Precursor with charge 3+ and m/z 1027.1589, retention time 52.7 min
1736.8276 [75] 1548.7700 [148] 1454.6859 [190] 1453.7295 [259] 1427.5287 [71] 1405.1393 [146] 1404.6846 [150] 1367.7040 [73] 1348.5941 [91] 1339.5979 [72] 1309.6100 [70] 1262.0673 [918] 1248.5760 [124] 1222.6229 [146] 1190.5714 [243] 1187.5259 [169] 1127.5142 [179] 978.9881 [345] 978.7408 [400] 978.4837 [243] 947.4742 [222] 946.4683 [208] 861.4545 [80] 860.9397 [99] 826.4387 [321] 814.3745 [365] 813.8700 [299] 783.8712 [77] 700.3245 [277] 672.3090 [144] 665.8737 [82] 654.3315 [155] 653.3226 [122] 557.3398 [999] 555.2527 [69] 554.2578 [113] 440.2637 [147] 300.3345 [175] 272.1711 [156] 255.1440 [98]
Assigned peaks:
- 255.14: y(2)-NH3
- 272.17: y(2)
- 557.34: y(5)
- 672.31: b(12)^2
- 700.32: b(6)
- 813.87: b(15)^2
- 814.37: b(15)^2 M+1
- 826.44: y(8)
- 1127.51: b(22)^2
- 1187.53: b(11)
- 1190.57: y(24)^2
- 1262.07: b(25)^2
- 1339.60: b(27)-NH3^2
- 1453.73: y(15)
- 1736.83: y(18)
Call: [Acetyl]-AEVSRDSEAAERGPEGSSPEAVPGDATIPR
Confidence: probable
Other candidates: -
Mods: acetylation on the N-terminus
Mass error: +1.9 ppm
Explained intensity: 55%
Cleavages seen: 7 of 29
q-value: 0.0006
Taxon: Mus musculus
Observed mass: 3078.455 Da
Order not shown by the fragments: A1-D6, S7-E11, G13-E15, G16-V22, P23-D25, A26-I28, P29-R30

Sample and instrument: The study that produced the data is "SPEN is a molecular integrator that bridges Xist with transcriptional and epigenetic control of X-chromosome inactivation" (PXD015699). The sample was sourced from Mus musculus. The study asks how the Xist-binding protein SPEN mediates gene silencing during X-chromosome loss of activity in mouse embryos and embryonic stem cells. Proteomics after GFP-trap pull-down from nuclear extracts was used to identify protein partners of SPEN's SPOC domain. Sample details: material: nuclear extract; extract: GFP-trap immunoprecipitate. The peptides come from proteins digested with trypsin. Instrument = Q Exactive HF-X; fragmentation = HCD.